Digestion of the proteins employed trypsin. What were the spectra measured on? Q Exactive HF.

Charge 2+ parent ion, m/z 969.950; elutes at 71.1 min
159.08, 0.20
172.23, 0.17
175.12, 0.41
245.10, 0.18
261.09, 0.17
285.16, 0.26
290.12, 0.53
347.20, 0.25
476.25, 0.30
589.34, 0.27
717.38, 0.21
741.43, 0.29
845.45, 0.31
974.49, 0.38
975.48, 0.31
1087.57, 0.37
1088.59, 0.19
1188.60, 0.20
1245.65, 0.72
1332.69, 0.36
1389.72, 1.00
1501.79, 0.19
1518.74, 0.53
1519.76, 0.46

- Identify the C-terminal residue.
  Arginine [R].

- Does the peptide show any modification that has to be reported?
  Nope.

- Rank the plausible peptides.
  SAMMEGSGTLEQQLEATR
Est. probability: 0.99
Runners-up: nothing close

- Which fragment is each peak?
  159.08 b2, 175.12 y1, 261.09 int. ME, 290.12 b3, 347.20 y3, 476.25 y4, 589.34 y5, 717.38 y6, 845.45 y7, 974.49 y8, 1087.57 y9, 1188.60 y10, 1245.65 y11, 1332.69 y12, 1389.72 y13, 1518.74 y14

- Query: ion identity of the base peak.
  mz=1389.72; ion=y13; description=the last 13 residues (GSGTLEQQLEATR), charge 1+

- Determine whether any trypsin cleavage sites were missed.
  None.

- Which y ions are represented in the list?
  y1, y3, y4, y5, y6, y7, y8, y9, y10, y11, y12, y13 and y14.

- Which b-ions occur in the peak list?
  b2 and b3.